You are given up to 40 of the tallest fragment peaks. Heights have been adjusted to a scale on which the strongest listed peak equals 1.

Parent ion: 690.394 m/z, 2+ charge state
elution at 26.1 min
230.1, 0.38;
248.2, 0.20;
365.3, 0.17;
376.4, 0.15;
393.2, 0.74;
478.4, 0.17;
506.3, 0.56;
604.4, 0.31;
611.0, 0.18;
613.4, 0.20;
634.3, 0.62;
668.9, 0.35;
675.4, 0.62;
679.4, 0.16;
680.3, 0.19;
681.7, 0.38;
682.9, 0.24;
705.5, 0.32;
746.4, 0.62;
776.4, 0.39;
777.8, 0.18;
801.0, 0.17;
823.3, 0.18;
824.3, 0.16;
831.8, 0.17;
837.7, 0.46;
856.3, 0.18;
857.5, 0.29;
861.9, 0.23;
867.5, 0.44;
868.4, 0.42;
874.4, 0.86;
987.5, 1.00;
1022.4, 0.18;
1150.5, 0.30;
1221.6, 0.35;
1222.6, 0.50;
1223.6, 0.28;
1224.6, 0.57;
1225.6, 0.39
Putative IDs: {"[+229.1629]-YIQAAC[+125.0477]K[+229.1629]": "confident"}
Molecular formula: C57[13C]8H104N12[15N]2O16S
Monoisotopic mass: 1378.7685 Da
Share of listed intensity explained: 51%
Bond coverage: 6 of 6
Precursor neutral mass: 1378.773 Da
Residues the ladder does not order: none
Peak annotations:
* 376.4 = y1
* 604.4 = y2
* 675.4 = y3
* 746.4 = y4
* 874.4 = y5
* 987.5 = y6
* 393.2 = b1
* 506.3 = b2
* 634.3 = b3
* 705.5 = b4
* 776.4 = b5
* 857.5 = y5-NH3
* 365.3 = a1
* 478.4 = a2
* 681.7 = p-H2O^2

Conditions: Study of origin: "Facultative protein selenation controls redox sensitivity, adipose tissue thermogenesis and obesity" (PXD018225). Sample origin: Mus musculus. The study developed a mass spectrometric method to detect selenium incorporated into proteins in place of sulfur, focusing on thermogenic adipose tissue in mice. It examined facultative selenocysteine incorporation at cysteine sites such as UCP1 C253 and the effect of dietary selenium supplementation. Proteolysis: trypsin. Recorded with CID fragmentation (instrument: LTQ Orbitrap Velos). MS2 resolution: low (0.5 m/z tolerance).